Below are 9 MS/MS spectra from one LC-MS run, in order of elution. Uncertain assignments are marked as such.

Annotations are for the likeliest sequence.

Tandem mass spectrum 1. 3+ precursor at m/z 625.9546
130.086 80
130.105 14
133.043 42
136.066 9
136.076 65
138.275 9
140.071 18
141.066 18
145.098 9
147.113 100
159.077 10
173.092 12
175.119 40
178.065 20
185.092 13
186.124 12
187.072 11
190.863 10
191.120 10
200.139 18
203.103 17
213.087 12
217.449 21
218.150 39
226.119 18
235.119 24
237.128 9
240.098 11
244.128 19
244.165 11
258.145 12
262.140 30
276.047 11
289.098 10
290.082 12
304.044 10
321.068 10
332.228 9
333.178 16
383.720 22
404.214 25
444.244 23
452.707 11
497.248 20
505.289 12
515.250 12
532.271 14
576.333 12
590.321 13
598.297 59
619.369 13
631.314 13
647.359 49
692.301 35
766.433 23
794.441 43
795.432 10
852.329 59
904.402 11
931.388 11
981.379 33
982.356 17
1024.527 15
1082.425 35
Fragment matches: 130.086 y1-NH3 | 133.043 imm C(cam) | 136.076 imm Y | 147.113 y1 | 159.077 internal AD-CO | 187.072 internal AD | 244.128 y2-H2O | 262.140 y2 | 289.098 internal C[Carbamidomethyl]Q | 290.082 internal EC[Carbamidomethyl] | 321.068 internal C[Carbamidomethyl]C[Carbamidomethyl] | 333.178 y3 | 404.214 y4 | 505.289 b3 | 515.250 y5-NH3 | 532.271 y5 | 576.333 b4 | 619.369 a5 | 647.359 b5 | 692.301 y6 | 766.433 a6 | 794.441 b6 | 852.329 y7 | 981.379 y8 | 1024.527 b8 | 1082.425 y9
Candidates, best first: {"RYK[Carbamidomethyl]AAFTEC[Carbamidomethyl]C[Carbamidomethyl]QAADK": 0.50, "[Carbamidomethyl]-RYKAAFTEC[Carbamidomethyl]C[Carbamidomethyl]QAADK": 0.20}
Localization is not certain.

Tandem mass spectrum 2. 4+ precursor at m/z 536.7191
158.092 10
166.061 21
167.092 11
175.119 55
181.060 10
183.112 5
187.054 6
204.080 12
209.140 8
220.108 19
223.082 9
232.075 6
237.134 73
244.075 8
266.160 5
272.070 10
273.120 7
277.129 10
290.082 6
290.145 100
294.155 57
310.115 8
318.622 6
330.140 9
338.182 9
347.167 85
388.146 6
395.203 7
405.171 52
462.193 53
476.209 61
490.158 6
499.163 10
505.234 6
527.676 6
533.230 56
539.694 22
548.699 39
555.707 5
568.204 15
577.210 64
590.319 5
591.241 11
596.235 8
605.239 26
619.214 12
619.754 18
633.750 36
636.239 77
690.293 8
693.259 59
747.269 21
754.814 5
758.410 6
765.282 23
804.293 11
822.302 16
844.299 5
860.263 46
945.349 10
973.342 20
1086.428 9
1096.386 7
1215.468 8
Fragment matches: 158.092 y1-NH3 | 175.119 y1 | 204.080 internal C[Carbamidomethyl]A-CO | 209.140 a2 | 232.075 internal C[Carbamidomethyl]A | 237.134 b2 | 272.070 internal EC[Carbamidomethyl]-H2O | 273.120 y2-NH3 | 290.082 internal EC[Carbamidomethyl] | 290.145 y2 | 318.622 y5^2 | 338.182 b3 | 388.146 y3-NH3 | 405.171 y3 | 476.209 y4 | 568.204 b9-H2O^2 | 577.210 b9^2 | 619.214 y5-NH3 | 633.750 b10^2 | 636.239 y5 | 690.293 b11^2 | 747.269 y6-H2O | 754.814 b12^2 | 765.282 y6
Candidates, best first: {"VHTEC[Carbamidomethyl]C[Carbamidomethyl]H[Carbamidomethyl]GDLLEC[Carbamidomethyl]ADDR": 0.20, "VHTE[Carbamidomethyl]C[Carbamidomethyl]C[Carbamidomethyl]HGDLLEC[Carbamidomethyl]ADDR": 0.20, "VHTEC[Carbamidomethyl]C[Carbamidomethyl]HGD[Carbamidomethyl]LLEC[Carbamidomethyl]ADDR": 0.15, "VH[Carbamidomethyl]TEC[Carbamidomethyl]C[Carbamidomethyl]HGDLLEC[Carbamidomethyl]ADDR": 0.05}
Localization is not certain.

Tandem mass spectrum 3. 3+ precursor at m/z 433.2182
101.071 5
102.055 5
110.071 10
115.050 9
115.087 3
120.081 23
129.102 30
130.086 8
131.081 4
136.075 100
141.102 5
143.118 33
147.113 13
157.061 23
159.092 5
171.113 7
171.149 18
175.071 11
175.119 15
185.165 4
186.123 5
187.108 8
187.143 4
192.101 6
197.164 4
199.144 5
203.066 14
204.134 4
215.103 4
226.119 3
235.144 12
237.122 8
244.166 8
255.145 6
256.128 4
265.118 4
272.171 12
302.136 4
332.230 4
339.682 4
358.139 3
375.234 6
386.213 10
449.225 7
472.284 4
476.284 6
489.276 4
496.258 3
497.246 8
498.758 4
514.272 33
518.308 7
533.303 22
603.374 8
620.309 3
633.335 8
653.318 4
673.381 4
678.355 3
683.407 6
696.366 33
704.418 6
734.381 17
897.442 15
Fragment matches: 129.102 y1-H2O | 130.086 y1-NH3 | 136.075 imm Y | 147.113 y1 | 159.092 imm W | 175.071 a2 | 203.066 b2 | 302.136 b3 | 332.230 y2 | 449.225 y6^2 | 498.758 y7^2 | 518.308 y3 | 633.335 y4 | 734.381 y5 | 897.442 y6
Candidates, best first: {"SDVVYTDWK[Carbamidomethyl]K": 0.70}

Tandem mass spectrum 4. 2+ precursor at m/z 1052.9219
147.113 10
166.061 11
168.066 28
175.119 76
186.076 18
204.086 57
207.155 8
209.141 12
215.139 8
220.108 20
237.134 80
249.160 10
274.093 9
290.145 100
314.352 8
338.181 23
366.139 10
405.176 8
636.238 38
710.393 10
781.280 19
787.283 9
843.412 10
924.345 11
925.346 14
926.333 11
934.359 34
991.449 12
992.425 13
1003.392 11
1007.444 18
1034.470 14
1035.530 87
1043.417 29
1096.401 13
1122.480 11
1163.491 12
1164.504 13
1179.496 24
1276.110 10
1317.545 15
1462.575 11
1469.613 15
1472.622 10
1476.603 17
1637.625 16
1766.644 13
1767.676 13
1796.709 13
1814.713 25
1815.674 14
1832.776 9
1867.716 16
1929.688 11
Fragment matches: 175.119 y1 | 209.141 a2 | 237.134 b2 | 290.145 y2 | 405.176 y3 | 636.238 y5 | 787.283 b6-H2O | 924.345 b7-H2O | 991.449 y8 | 1003.392 y16^2 | 1163.491 y10 | 1164.504 y10 M+1 | 1469.613 b12
Candidates, best first: {"VHKEC[Trioxidation]C[Carbamidomethyl]HGDLLEC[Carbamidomethyl]ADDR": 0.85}
Molecular formula: C81H129N27O33S3 | Protein: Albumin (ALB, P02769)

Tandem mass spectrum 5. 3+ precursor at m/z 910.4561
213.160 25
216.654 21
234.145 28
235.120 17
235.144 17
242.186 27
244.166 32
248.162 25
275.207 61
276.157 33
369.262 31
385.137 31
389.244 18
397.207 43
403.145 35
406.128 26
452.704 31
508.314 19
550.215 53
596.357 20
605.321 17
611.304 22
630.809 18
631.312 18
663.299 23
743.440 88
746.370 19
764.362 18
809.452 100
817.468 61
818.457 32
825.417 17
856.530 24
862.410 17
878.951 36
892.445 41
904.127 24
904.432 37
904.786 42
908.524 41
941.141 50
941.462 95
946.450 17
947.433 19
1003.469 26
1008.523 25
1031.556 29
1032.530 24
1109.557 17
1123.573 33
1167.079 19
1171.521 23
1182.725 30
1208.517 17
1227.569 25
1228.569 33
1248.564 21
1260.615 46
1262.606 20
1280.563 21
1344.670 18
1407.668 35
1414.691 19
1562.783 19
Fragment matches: 234.145 y2 | 397.207 y3 | 452.704 b7^2 | 611.304 y5 | 904.127 precursor-H2O^3 | 946.450 b16^2 | 1031.556 y9
Candidates, best first: {"DRFNHFSLTLNTNHGHILVDYSK at M+1": 0.15, "DRFNHFSLTLNTN[Deamidated]HGHILVDYSK": 0.10, "DRFNHFSLTLN[Deamidated]TNHGHILVDYSK": 0.10}

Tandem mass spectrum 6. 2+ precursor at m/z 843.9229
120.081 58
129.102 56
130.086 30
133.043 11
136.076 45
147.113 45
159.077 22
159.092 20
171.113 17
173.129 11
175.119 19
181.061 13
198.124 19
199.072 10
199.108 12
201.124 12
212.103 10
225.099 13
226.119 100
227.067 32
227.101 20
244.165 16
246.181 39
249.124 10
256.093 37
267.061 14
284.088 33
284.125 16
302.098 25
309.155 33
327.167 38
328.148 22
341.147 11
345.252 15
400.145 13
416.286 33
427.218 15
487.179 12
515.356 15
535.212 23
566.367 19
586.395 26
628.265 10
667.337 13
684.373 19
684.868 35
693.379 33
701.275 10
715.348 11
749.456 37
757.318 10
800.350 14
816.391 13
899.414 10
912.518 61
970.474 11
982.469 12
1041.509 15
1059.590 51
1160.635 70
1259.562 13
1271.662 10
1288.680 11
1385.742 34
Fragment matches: 120.081 imm F | 129.102 y1-H2O | 130.086 y1-NH3 | 136.076 imm Y | 147.113 y1 | 171.113 internal AV | 198.124 internal PQ-CO | 226.119 internal PQ | 246.181 y2 | 249.124 internal TF | 284.088 b2-H2O | 302.098 b2 | 309.155 internal PQT-H2O | 327.167 internal PQT | 345.252 y3 | 416.286 y4 | 515.356 y5 | 586.395 y6 | 628.265 b5 | 684.373 y12-H2O^2 | 684.868 y12-NH3^2 | 693.379 y12^2 | 749.456 y7 | 757.318 b6-H2O | 912.518 y8 | 1059.590 y9 | 1160.635 y10 | 1271.662 y11-NH3 | 1288.680 y11 | 1385.742 y12
Candidates, best first: {"ED[Carbamidomethyl]PQTFYYAVAVVK": 0.30, "E[Carbamidomethyl]DPQTFYYAVAVVK": 0.25, "[Carbamidomethyl]-EDPQTFYYAVAVVK": 0.15}
Localization is not certain.

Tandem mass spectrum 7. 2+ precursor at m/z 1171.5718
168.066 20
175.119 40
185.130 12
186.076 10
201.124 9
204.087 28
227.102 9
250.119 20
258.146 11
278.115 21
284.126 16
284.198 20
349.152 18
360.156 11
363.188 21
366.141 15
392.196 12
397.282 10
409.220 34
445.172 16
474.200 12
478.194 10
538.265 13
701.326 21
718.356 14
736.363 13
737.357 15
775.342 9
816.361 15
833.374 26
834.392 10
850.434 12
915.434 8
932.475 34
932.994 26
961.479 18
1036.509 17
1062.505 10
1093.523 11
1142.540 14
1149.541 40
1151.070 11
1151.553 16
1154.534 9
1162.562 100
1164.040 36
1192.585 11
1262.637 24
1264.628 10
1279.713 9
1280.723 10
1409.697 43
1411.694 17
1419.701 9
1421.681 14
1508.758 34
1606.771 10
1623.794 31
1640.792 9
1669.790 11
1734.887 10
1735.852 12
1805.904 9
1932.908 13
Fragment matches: 175.119 y1 | 250.119 a2 | 278.115 b2 | 349.152 b3 | 392.196 y3-NH3 | 409.220 y3 | 478.194 b4 | 538.265 y4 | 701.326 y5 | 834.392 b7 | 932.994 y15^2 | 961.479 y7 | 1149.541 y9 | 1162.562 precursor-H2O^2 | 1262.637 y10 | 1409.697 y11 | 1508.758 y12 | 1606.771 y13-NH3 | 1623.794 y13
Candidates, best first: {"NYAEAK[Trimethyl]DVFLGMFLYEYAR": 0.90}
Molecular formula: C111H160N24O30S | Protein: Albumin (ALB, P02768)

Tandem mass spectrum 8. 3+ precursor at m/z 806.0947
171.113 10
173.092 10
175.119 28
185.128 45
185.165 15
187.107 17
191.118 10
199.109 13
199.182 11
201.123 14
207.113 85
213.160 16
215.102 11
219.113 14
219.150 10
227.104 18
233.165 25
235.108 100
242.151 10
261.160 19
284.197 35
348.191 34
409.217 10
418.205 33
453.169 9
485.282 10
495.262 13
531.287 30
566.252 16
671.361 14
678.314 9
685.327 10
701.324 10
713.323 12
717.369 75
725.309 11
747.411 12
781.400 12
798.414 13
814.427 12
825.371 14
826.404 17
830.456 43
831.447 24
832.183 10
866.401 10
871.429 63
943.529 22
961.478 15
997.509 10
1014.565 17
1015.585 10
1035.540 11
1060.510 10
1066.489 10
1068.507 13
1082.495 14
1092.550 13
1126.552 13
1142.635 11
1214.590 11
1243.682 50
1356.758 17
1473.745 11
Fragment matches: 175.119 y1 | 185.128 internal AL | 207.113 a2 | 233.165 internal IF-CO | 235.108 b2 | 261.160 internal IF | 348.191 b3 | 418.205 y3 | 495.262 b4 | 531.287 y4 | 717.369 y5 | 747.411 y12^2 | 830.456 y6 | 943.529 y7 | 1014.565 y8 | 1060.510 b9 | 1142.635 y9 | 1243.682 y10 | 1356.758 y11 | 1473.745 b13
Candidates, best first: {"AYIFIDEAHITQALIWLS[Formyl]QR": 0.90}
Molecular formula: C113H170N28O31 | Protein: Alpha-2-macroglobulin (A2M, P01023)

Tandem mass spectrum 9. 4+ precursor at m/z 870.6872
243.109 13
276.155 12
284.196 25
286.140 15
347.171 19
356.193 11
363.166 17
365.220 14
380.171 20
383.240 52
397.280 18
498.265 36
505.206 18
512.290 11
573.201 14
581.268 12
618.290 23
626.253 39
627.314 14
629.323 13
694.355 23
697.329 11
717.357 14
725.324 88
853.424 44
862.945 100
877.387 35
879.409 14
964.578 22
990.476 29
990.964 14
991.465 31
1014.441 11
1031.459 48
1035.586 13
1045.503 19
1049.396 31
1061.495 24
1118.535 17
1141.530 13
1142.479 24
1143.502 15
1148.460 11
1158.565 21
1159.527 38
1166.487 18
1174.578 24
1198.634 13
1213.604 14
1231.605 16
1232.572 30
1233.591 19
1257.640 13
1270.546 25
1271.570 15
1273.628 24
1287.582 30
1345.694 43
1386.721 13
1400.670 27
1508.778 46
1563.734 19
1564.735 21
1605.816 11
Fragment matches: 284.196 internal ALV | 286.140 b3 | 347.171 internal FAQ | 363.166 internal AQY | 383.240 y3 | 397.280 internal ALVL | 498.265 y4 | 627.314 y5 | 725.324 internal PFEDHV | 853.424 y7-H2O | 990.964 y16^2 | 991.465 y16^2 M+1 | 1014.441 y8-NH3 | 1031.459 y8 | 1061.495 b9 | 1141.530 y9-H2O | 1142.479 y9-NH3 | 1159.527 y9 | 1174.578 b10 | 1270.546 y10-NH3 | 1273.628 b11 | 1287.582 y10 | 1386.721 b12 | 1400.670 y11 | 1563.734 y12 | 1564.735 y12 M+1
Candidates, best first: {"DLGEENFK[Carbamidomethyl]ALVLIAFAQYLQQC[Carbamidomethyl]PFEDHVK": 0.20, "D[Carbamidomethyl]LGEENFKALVLIAFAQYLQQC[Carbamidomethyl]PFEDHVK": 0.15, "DLGE[Carbamidomethyl]ENFKALVLIAFAQYLQQC[Carbamidomethyl]PFEDHVK": 0.15, "DLGEE[Carbamidomethyl]NFKALVLIAFAQYLQQC[Carbamidomethyl]PFEDHVK": 0.15}
Localization is not certain.

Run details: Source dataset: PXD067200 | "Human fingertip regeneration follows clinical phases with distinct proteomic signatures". The sample under study is from Homo sapiens. Human fingertip amputations were treated with a silicone finger cap with a reservoir from which wound fluid was collected at regular intervals during regeneration. Wound fluid proteomes were profiled by gel-based LC-MS/MS to characterize four clinically defined regeneration phases (coagulation, hypergranulation, proliferation, epithelialization). Each wound fluid sample was separated on a gel and cut into several regions that were measured separately. Sample conditions: material: wound fluid; clinical group: fingertip amputation wound; treatment: silicone finger cap. Peptides were generated by digestion with trypsin. Instrument of acquisition: Q Exactive HF.